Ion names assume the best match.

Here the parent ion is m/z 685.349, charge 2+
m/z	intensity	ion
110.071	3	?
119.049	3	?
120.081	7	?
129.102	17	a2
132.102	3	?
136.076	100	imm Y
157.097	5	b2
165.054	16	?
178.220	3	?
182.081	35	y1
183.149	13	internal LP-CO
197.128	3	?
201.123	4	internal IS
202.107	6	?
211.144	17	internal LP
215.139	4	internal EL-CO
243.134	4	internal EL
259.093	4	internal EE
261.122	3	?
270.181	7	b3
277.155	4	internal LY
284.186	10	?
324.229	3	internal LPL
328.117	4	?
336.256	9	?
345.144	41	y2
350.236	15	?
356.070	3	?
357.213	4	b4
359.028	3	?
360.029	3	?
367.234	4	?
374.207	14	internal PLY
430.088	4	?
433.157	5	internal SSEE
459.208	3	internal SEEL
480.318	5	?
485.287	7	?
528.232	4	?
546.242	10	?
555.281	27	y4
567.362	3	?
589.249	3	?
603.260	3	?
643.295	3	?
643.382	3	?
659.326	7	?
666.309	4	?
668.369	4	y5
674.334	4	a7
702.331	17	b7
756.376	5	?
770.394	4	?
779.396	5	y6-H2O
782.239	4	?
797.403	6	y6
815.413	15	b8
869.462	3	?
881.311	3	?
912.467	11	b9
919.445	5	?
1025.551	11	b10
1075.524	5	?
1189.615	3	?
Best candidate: GVISSEELPLYY
Estimated probability: 99%
PTMs: none | Elemental formula: C64H96N12O21 | Intensity explained: 67% | Backbone bonds with an ion: 9 of 11 | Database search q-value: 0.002 | Species: Homo sapiens | Neutral mass: 1368.683 Da | Order not shown by the fragments: G1-V2, S5-E6

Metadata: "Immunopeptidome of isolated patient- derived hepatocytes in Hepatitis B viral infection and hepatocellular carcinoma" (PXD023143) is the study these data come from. Derived from Homo sapiens. No protease step here; the peptides were measured undigested. Instrument: Orbitrap Fusion Lumos, HCD.